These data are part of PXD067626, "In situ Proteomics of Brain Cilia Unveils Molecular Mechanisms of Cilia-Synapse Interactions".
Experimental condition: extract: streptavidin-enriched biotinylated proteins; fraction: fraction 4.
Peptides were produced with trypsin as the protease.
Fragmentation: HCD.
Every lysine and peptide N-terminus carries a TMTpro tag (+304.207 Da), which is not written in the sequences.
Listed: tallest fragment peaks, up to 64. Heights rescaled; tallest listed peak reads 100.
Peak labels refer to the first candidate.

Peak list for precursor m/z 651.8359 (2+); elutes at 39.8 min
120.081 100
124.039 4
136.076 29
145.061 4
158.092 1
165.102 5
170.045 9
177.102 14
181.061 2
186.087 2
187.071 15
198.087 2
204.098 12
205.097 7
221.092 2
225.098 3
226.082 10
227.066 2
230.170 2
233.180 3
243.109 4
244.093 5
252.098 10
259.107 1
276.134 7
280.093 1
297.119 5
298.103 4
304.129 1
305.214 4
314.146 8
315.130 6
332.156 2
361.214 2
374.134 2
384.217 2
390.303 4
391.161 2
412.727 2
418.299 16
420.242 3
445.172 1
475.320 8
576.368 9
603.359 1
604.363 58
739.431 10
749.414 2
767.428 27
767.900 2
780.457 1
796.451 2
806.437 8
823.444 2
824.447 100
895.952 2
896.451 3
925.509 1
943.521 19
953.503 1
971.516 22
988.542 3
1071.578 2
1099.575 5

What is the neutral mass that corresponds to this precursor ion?
1301.657 Da, which is the difference m/z − 1.00728 multiplied by 2.

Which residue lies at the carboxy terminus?
Alanine (A).

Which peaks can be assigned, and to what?
- 204.10: y2
- 332.16: y3
- 418.30: b1
- 475.32: b2
- 604.36: b3
- 767.43: b4
- 824.45: b5
- 971.52: b6
- 1099.58: b7
- 186.09: y2-18
- 187.07: y2-17
- 314.15: y3-18
- 315.13: y3-17
- 749.41: b4-18
- 806.44: b5-18
- 953.50: b6-18
- 390.30: a1
- 576.37: a3
- 739.43: a4
- 796.45: a5
- 943.52: a6
- 1071.58: a7
- 177.10: internal GF-28
- 205.10: internal GF
- 221.09: internal YG
- 243.11: internal QN
- 276.13: internal FQ
- 120.08: imm F
- 136.08: imm Y
- 305.21: tag ion

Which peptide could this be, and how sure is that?
LGEYGFQNA - confident, 99%

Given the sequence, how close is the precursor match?
theoretical_mz=651.8361; error=-0.3 ppm.

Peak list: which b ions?
b1, b2, b3, b4, b5, b6 and b7.